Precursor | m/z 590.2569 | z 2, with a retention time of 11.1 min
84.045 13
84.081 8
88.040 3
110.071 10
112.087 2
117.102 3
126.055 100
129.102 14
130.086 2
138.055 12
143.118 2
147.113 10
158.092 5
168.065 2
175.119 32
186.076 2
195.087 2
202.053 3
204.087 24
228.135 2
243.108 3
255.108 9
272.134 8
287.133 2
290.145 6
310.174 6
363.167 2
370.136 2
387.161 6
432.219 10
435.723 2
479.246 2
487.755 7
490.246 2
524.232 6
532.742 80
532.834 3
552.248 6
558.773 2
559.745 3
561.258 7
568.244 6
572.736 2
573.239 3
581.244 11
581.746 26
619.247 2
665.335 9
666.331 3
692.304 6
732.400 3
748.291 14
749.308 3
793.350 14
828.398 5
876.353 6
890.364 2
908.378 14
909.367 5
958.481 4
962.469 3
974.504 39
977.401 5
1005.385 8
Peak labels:
| m/z | ion |
|---|---|
| 175.12 | y1 +R |
| 432.22 | y3 +QE |
| 561.26 | y4 +E |
| 692.30 | y5 +M |
| 793.35 | y6 +T |
| 908.38 | y7 +D |
| 532.74 | y8^2+ +R |
| 272.13 | b2 +DR |
| 387.16 | b3 +D |
| 619.25 | b5 +TM |
| 748.29 | b6 +E |
| 876.35 | b7 +Q |
| 1005.39 | b8 +E |
| 158.09 | y1-17 |
| 287.13 | y2-17 |
| 890.36 | y7-18 |
| 524.23 | y8-17^2+ |
| 255.11 | b2-17 |
| 370.14 | b3-17 |
| 88.04 | a1 |
| 977.40 | a8 |
| 581.24 | prec-18^2+ |
| 581.75 | prec-17^2+ |
| 84.05 | imm(E-18) |
| 112.09 | imm(R-17) |
Possible peptides:
* DRDTMEQER	high
PTMs: none | Monoisotopic mass: 1178.4986 Da | Explained intensity: 47% | Backbone bonds with an ion: 8 of 8 | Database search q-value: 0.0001 | Stretches of unproven order: none

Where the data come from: The proteins were cleaved with trypsin.